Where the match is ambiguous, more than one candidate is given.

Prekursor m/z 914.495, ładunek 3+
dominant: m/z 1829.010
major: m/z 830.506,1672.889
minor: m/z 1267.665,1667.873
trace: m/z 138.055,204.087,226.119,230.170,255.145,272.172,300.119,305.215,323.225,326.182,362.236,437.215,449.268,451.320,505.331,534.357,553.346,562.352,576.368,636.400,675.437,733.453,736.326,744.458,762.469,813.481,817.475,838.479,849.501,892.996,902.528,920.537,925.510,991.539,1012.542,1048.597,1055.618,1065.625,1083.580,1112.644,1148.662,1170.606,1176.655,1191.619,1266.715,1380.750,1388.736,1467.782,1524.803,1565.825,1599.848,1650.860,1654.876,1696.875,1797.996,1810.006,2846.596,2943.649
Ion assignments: 451.320: y1 | 636.400: y3 | 733.453: y4 | 830.506: y5 | 1055.618: y7 | 1112.644: y8 | 1266.715: y10 | 1565.825: y13 | 505.331: b2 | 576.368: b3 | 675.437: b4 | 762.469: b5 | 849.501: b6 | 920.537: b7 | 1048.597: b8 | 1176.655: b9 | 1388.736: b11 | 562.352: y2-NH3 | 813.481: y5-NH3 | 744.458: b5-H2O | 902.528: b7-H2O | 1148.662: a9 | 300.119: int PDS | 437.215: int PGGPQ | 305.215: intact tag
Best candidate: (tmtpro)-SLAVSSAQQPDSPGGPQPPGQK(tmtpro)
Posterior probability: 99%
Molecular formula: C106[13C]14H195N29[15N]4O39
Monoisotopic mass: 2740.4641 Da
Bonds covered: 16 of 21
From protein: Intracellular hyaluronan-binding protein 4 (Habp4, A1L1K8)
Protein positions: 97-118
Species: Rattus norvegicus

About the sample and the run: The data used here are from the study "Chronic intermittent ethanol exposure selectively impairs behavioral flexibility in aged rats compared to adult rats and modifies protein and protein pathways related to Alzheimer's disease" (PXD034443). The sample originates from Rattus norvegicus. Proteolysis was carried out with trypsin. The spectra were recorded on Q Exactive HF.